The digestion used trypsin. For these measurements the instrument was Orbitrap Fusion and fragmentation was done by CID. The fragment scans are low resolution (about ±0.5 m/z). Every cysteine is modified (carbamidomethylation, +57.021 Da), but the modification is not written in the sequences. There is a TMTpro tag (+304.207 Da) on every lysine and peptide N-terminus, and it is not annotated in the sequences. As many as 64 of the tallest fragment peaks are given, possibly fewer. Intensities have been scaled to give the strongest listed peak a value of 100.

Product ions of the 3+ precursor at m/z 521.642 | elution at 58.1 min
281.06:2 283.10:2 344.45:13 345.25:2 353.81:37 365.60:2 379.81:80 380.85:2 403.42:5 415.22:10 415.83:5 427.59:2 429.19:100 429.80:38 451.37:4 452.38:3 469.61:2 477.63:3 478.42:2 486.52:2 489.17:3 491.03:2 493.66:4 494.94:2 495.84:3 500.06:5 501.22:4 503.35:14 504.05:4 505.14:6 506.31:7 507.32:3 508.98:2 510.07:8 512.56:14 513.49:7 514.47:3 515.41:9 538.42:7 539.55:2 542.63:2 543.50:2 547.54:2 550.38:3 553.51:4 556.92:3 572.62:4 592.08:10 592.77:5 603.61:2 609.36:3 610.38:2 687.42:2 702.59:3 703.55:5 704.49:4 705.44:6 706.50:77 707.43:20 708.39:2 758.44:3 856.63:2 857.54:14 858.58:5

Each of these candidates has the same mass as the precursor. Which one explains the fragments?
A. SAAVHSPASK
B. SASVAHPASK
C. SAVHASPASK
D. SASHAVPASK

Selected: D, SASHAVPASK. Matched ions (b and y): 12 for A, 12 for B, 12 for C and 17 for D.

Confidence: very high, 99%
Explained peaks: {"344.45": "b4^2+", "353.81": "y4^2+", "379.81": "b5^2+", "403.42": "y5^2+", "429.19": "b6^2+", "451.37": "y1", "538.42": "y2", "539.55": "y2 13C", "550.38": "b3", "556.92": "b9^2+", "609.36": "y3", "610.38": "y3 13C", "706.50": "y4", "707.43": "y4 13C", "758.44": "b5", "857.54": "b6"}